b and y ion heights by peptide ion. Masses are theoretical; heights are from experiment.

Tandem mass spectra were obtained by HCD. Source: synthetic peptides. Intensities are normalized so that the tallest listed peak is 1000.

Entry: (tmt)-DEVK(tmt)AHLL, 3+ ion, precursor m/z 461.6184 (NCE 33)
132.102,10 [y1+]
245.186,110 [y2+]
345.197,20 [b1+]
382.245,30 [y3+]
465.787,280 [b4++]
474.240,40 [b2+]
501.305,1000 [b5++]
569.835,450 [b6++]

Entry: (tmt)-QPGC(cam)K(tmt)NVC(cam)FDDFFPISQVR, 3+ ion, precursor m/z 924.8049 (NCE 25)
175.119,171 [y1+]
358.229,771 [b1+]
489.278,71 [y4+]
572.321,100 [b6++]
621.855,271 [b7++]
699.415,257 [y6+]
701.870,129 [b8++]
775.405,129 [b9++]
832.918,500 [b10++]
846.483,186 [y7+]
890.432,929 [b11++]
963.966,171 [b12++]
993.552,486 [y8+]
1037.500,414 [b13++]
1108.579,286 [y9+]
1142.568,86 [b15++]
1208.093,1000 [y18++]
1223.605,129 [y10+]
1299.648,129 [b18++]
1530.705,100 [y12+]

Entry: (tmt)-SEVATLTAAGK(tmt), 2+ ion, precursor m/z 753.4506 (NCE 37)
317.202,290 [b1+]
376.276,310 [y1+]
433.297,480 [y2+]
446.245,1000 [b2+]
504.334,420 [y3+]
545.313,600 [b3+]
575.371,370 [y4+]
616.350,490 [b4+]
676.419,470 [y5+]
717.398,450 [b5+]
789.503,220 [y6+]
830.482,240 [b6+]
890.551,240 [y7+]
931.530,180 [b7+]
961.588,260 [y8+]
1002.567,120 [b8+]
1060.656,110 [y9+]
1073.604,100 [b9+]
1130.625,50 [b10+]
1189.699,50 [y10+]

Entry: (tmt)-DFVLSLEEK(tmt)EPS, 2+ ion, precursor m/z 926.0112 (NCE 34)
106.050,20 [y1+]
203.103,130 [y2+]
345.197,950 [b1+]
492.266,790 [b2+]
591.334,850 [b3+]
689.403,240 [y4+]
704.418,480 [b4+]
760.442,420 [b9++]
791.450,300 [b5+]
818.446,180 [y5+]
824.964,1000 [b10++]
873.490,80 [b11++]
904.534,130 [b6+]
947.488,140 [y6+]
1033.577,180 [b7+]
1060.572,100 [y7+]
1147.604,210 [y8+]
1162.619,120 [b8+]
1260.688,170 [y9+]
1359.757,50 [y10+]
1506.825,60 [y11+]

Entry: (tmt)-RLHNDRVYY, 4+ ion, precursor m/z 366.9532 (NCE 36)
182.081,180 [y1+]
193.639,100 [b1++]
212.810,30 [b3+++]
289.166,40 [b5+++]
318.711,170 [b3++]
341.200,1000 [b6+++]
374.223,170 [b7+++]
375.732,110 [b4++]
386.271,50 [b1+]
433.246,690 [b5++]
499.355,40 [b2+]
511.296,40 [b6++]
865.484,20 [b5+]

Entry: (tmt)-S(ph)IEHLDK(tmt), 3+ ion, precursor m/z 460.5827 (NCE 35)
371.226,210 [y4++]
376.276,580 [y1+]
388.681,330 [b4++]
397.169,70 [b1+]
445.223,10 [b5++]
491.303,1000 [y2+]
502.736,40 [b6++]
604.387,640 [y3+]
639.295,300 [b3+]
741.446,40 [y4+]
776.354,50 [b4+]

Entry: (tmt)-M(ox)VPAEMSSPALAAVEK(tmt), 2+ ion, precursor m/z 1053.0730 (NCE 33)
376.276,720 [y1+]
377.206,970 [b1+]
476.274,1000 [b2+]
505.318,530 [y2+]
573.327,30 [b3+]
604.387,300 [y3+]
644.364,90 [b4+]
675.424,360 [y4+]
746.461,310 [y5+]
773.406,130 [b5+]
815.440,50 [y14++]
859.545,130 [y6+]
864.974,20 [y15++]
904.447,80 [b6+]
930.582,40 [y7+]
991.479,60 [b7+]
1027.635,500 [y8+]
1078.511,90 [b8+]
1114.667,170 [y9+]
1201.699,130 [y10+]
1246.601,30 [b10+]
1332.740,110 [y11+]
1359.685,20 [b11+]
1461.782,40 [y12+]
1629.872,290 [y14+]
1728.940,30 [y15+]

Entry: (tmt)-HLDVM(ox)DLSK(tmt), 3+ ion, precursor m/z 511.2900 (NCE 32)
298.174,370 [b3++]
347.708,260 [b4++]
367.229,120 [b1+]
376.276,240 [y1+]
419.731,20 [y5++]
421.226,170 [b5++]
463.308,1000 [y2+]
478.739,410 [b6++]
480.313,80 [b2+]
576.392,210 [y3+]
595.340,490 [b3+]
691.419,340 [y4+]
694.409,220 [b4+]
838.454,20 [y5+]
841.444,20 [b5+]
956.471,80 [b6+]

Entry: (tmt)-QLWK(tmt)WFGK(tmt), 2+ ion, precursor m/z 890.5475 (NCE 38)
358.229,1000 [b1+]
376.276,280 [y1+]
433.297,540 [y2+]
471.313,740 [b2+]
507.829,130 [b4++]
562.355,130 [y5++]
580.366,500 [y3+]
600.868,90 [b5++]
655.395,140 [y6++]
657.392,390 [b3+]
674.403,180 [b6++]
702.913,30 [b7++]
711.937,250 [y7++]
766.445,630 [y4+]
1014.650,460 [b4+]
1123.703,220 [y5+]
1200.729,160 [b5+]
1309.782,130 [y6+]
1347.798,90 [b6+]
1404.819,30 [b7+]
1422.866,160 [y7+]

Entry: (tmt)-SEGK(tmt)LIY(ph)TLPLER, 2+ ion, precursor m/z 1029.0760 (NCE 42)
175.119,1000 [y1+]
304.162,180 [y2+]
317.202,300 [b1+]
417.246,60 [y3+]
446.245,310 [b2+]
503.266,110 [b3+]
514.298,820 [y4+]
543.850,290 [b6++]
627.382,190 [y5+]
665.365,230 [b7++]
715.888,150 [b8++]
728.430,110 [y6+]
772.430,50 [b9++]
860.524,400 [b4+]
971.460,70 [y7+]
973.608,260 [b5+]
1084.544,60 [y8+]
1086.692,160 [b6+]
1197.628,80 [y9+]
1329.722,60 [b7+]

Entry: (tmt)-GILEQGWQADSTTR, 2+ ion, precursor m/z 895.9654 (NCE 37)
175.119,290 [y1+]
276.167,70 [y2+]
287.192,430 [b1+]
377.214,50 [y3+]
400.276,500 [b2+]
464.246,1000 [y4+]
513.360,300 [b3+]
579.273,70 [y5+]
642.402,350 [b4+]
650.310,70 [y6+]
770.461,190 [b5+]
778.369,60 [y7+]
827.482,250 [b6+]
964.448,40 [y8+]
1013.562,100 [b7+]
1021.470,120 [y9+]
1141.620,70 [b8+]
1149.528,120 [y10+]
1212.657,30 [b9+]
1278.571,90 [y11+]
1327.684,100 [b10+]
1391.655,110 [y12+]
1414.716,10 [b11+]
1504.739,20 [y13+]
1616.812,40 [b13+]